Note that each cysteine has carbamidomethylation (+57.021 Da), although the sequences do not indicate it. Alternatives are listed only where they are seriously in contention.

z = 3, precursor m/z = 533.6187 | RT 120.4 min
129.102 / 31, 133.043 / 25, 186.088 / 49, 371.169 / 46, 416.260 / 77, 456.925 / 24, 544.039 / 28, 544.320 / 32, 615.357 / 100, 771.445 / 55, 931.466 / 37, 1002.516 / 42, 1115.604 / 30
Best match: LPCILMNNVQQLR (prob. 0.90)
Mods: only the fixed ones
Chemical formula: C68H119N21O19S2
Calculated mass: 1597.8433 Da
Bond coverage: 5 of 12
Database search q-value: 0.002
From protein: Protein unc-13 homolog B (UNC13B, O14795)
Location: 1169-1181
Organism: Homo sapiens
Neutral mass: 1597.834 Da
Order taken from the database: L1-C3, M6-V9, Q11-R13
Fragment ions: 133.043 = Imm-C(cam); 371.169 = b(3); 416.260 = y(3); 544.320 = y(4); 1002.516 = y(8); 1115.604 = y(9)

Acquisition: The origin of the sample is Homo sapiens. Digestion protease: trypsin. Instrument and fragmentation method: LTQ Orbitrap Elite, HCD.